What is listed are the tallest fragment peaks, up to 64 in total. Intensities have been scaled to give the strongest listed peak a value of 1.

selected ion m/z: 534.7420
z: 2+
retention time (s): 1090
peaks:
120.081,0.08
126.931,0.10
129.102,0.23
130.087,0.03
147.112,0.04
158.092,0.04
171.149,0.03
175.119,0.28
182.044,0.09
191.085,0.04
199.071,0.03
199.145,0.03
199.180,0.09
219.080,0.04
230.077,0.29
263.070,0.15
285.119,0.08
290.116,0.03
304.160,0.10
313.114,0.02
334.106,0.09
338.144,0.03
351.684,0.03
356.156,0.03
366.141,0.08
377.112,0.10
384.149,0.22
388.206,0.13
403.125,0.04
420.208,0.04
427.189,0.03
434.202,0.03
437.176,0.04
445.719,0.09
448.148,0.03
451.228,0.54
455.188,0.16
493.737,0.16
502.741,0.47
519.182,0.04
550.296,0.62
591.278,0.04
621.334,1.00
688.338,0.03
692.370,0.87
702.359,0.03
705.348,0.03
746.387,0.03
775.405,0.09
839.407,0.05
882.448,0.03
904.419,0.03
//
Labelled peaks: {"y1+ +R": 175.12, "y2+ +E": 304.16, "y3+ +F": 451.23, "y4+ +V": 550.30, "y5+ +A": 621.33, "y6+ +A": 692.37, "y7+ +M(+15.99)": 839.41, "y7++": 420.21, "b3+ +GGD": 230.08, "b4+ +M(+15.99)": 377.11, "b5+ +A": 448.15, "b6+ +A": 519.18, "y1-NH3+": 158.09, "y3-NH3+": 434.20, "y7-CH4SO+": 775.41, "y7-CH4SO++": 388.21, "b4-CH4SO+": 313.11, "b5-CH4SO+": 384.15, "b6-CH4SO+": 455.19, "precursor-CH4SO++": 502.74, "int M(+15.99)A-CO": 191.09, "int M(+15.99)A": 219.08, "int DM(+15.99)": 263.07, "int M(+15.99)AA": 290.12, "int DM(+15.99)A": 334.11, "imm. F": 120.08}
Peptide call: GGDM(+15.99)AAVFER [confident, 99%]
Mods: oxidation on M4; Chemical formula: C44H69N13O16S; Monoisotopic mass: 1067.4706 Da; Precursor error: -1.1 ppm; Explained intensity: 79%; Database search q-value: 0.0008; From protein: creatine kinase (CKM, A0A2B4RSI9); Species: Stylophora pistillata; Order not shown by the fragments: G1-D3

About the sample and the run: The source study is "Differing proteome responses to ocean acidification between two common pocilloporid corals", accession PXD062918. The sample originates from Stylophora pistillata. The study asks how two pocilloporid corals, Stylophora pistillata and Pocillopora damicornis, adjust their proteomes to ocean acidification. Colonies were kept for about two months in seawater at control (~480 ppm), moderate (~940 ppm) or high (~2800 ppm) pCO2, and whole-body tissue was analysed by label-free quantitative proteomics with three or more replicates per species and treatment. Sample details: material: whole body tissue; treatment: seawater pCO2 ~940 ppm; time: 62 days; medium: seawater at 28 C; method: Q Exactive HF, label-free. Peptides were generated by digestion with trypsin. The experiment used HCD for fragmentation.